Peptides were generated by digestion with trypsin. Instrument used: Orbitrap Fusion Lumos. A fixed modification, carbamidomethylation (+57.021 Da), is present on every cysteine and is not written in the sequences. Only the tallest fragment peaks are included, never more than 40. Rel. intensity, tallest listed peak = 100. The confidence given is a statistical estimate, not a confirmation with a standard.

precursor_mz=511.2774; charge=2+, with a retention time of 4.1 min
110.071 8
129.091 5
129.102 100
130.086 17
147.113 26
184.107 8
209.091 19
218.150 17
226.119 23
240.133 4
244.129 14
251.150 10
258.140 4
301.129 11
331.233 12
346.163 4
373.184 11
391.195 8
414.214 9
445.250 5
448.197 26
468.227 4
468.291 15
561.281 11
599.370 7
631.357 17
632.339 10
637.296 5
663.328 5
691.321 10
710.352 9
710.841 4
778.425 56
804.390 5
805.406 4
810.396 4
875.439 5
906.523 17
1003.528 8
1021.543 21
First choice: DKFYHLAK
P(correct): 0.99
Molecular formula: C49H72N12O12 | Calculated monoisotopic mass: 1020.5393 Da | Error: +1.0 ppm | Share of listed intensity explained: 82% | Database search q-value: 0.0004 | Measured neutral mass: 1020.540 Da
What each peak is: 110.071 -> imm(H); 129.102 -> y1-H2O; 130.086 -> y1-NH3; 147.113 -> y1; 218.150 -> y2; 226.119 -> b2-H2O; 244.129 -> b2; 251.150 -> int HL; 301.129 -> int YH; 331.233 -> y3; 346.163 -> b5^2; 373.184 -> b3-H2O; 391.195 -> b3; 414.214 -> int YHL; 445.250 -> y7-NH3^2; 448.197 -> int FYH; 468.291 -> y4; 561.281 -> int FYHL; 631.357 -> y5; 663.328 -> a5; 691.321 -> b5; 778.425 -> y6; 875.439 -> b7; 906.523 -> y7; 1021.543 -> precursor